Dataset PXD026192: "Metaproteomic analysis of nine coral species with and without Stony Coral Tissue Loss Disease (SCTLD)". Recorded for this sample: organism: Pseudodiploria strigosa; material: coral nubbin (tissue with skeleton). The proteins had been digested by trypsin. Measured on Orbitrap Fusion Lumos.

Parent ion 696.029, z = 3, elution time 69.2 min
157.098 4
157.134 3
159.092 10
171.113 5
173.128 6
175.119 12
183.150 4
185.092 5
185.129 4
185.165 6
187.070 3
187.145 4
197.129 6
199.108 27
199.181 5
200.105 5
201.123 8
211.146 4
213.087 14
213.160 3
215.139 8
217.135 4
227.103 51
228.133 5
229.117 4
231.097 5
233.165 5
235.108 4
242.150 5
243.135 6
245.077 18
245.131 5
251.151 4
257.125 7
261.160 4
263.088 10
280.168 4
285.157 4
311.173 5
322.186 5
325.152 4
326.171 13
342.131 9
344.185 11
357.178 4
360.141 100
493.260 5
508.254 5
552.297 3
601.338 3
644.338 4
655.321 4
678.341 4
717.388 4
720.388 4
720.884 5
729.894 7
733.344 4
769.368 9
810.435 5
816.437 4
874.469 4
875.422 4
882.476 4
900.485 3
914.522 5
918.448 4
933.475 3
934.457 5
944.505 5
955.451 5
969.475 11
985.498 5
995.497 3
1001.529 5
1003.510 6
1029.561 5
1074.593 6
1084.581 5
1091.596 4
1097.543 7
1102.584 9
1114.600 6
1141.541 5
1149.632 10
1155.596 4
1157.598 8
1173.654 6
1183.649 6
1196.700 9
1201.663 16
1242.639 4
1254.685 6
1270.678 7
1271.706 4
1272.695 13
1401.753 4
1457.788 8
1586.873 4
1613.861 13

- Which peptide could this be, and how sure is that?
  ETLLQDFRVVAQGVGIPED (confident)

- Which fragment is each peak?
  y(2) at 263.09, y(3) at 360.14, b(2) at 231.10, b(3) at 344.19, b(8) at 1003.51, b(9) at 1102.58, b(10) at 1201.66, b(10)^2 at 601.34, b(11) at 1272.70, b(13) at 1457.79, b(15) at 1613.86, y(2)-H2O at 245.08, y(3)-H2O at 342.13, b(2)-H2O at 213.09, b(3)-H2O at 326.17, b(8)-H2O at 985.50, b(8)-H2O^2 at 493.26, b(9)-H2O at 1084.58, b(10)-H2O at 1183.65, b(11)-H2O at 1254.69, b(13)-H2O^2 at 720.39, b(13)-NH3^2 at 720.88, a(9) at 1074.59, int AQG at 257.13, int QGV at 285.16, int LQD at 357.18

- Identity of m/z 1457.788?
  That peak, m/z 1457.788, is b(13): the first 13 residues (ETLLQDFRVVAQG), charge 1+.

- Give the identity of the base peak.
  m/z 360.141 is labelled y(3), which refers to the last 3 residues (PED), charge 1+.